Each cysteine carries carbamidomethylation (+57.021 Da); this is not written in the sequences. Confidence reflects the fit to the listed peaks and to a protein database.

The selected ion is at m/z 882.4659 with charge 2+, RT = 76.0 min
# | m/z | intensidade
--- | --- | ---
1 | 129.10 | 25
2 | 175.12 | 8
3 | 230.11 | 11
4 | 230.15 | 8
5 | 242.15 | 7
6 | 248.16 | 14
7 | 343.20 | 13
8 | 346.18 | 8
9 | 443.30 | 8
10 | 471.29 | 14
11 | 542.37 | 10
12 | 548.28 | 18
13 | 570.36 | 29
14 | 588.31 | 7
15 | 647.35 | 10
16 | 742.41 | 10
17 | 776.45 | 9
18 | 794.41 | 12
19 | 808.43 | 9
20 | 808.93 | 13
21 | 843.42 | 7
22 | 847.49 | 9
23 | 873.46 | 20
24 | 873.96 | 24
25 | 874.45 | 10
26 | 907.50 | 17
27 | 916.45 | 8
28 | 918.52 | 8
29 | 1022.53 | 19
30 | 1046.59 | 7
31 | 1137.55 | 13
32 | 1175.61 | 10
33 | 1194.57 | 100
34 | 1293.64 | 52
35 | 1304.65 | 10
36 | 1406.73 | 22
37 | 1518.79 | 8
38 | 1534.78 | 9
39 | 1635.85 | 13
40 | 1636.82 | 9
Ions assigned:
175.12,y_1
548.28,y_5
647.35,y_6
794.41,y_7
907.50,y_8
1022.53,y_9
1137.55,y_10
1194.57,y_11
1293.64,y_12
1406.73,y_13
1534.78,y_14
1635.85,y_15
230.15,b_2
471.29,b_4
570.36,b_5
742.41,b_7
1518.79,b_14
443.30,a_4
542.37,a_5
873.46,parent-H2O^2
873.96,parent-NH3^2
230.11,internal TQ
242.15,internal QL
343.20,internal TQL
Putative peptide: KTQLVGDDLFVTNSAR
Conf.: 0.99
PTMs: none
Chemical formula: C76H126N22O26
Error: -2.3 ppm
Intensity explained: 74%
Bonds covered: 13 of 15
Precursor neutral mass: 1762.917 Da
Order taken from the database: T12-S14

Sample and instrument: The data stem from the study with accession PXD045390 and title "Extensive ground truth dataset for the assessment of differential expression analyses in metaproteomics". Proteolytic enzyme: trypsin. The fragmentation method was HCD, and the measurements were made on Orbitrap Exploris 480.